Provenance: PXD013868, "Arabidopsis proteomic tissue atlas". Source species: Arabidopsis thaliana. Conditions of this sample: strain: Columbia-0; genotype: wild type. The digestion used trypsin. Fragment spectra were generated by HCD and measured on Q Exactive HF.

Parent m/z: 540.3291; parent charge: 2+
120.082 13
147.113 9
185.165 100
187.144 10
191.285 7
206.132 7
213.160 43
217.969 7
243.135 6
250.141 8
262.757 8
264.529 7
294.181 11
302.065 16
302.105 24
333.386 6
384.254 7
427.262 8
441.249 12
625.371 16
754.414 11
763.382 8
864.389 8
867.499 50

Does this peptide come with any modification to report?
Nope.

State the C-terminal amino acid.
K, that is, lysine.

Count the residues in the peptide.
It contains 9 residues.

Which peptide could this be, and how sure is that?
LVLEALFFK
Posterior probability: 0.99
Competing matches: none in contention

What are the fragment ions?
120.082 F immonium, 147.113 y1, 185.165 a2, 213.160 b2, 243.135 LE internal, 294.181 y2, 441.249 y3, 625.371 y5, 754.414 y6, 867.499 y7

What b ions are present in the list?
b2.

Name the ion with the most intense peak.
m/z 185.165 = a2; the first 2 residues (LV), charge 1+, minus CO.

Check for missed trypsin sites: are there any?
Zero missed sites.

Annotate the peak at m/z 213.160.
The identity of the m/z 213.160 peak is b2: the first 2 residues (LV), charge 1+.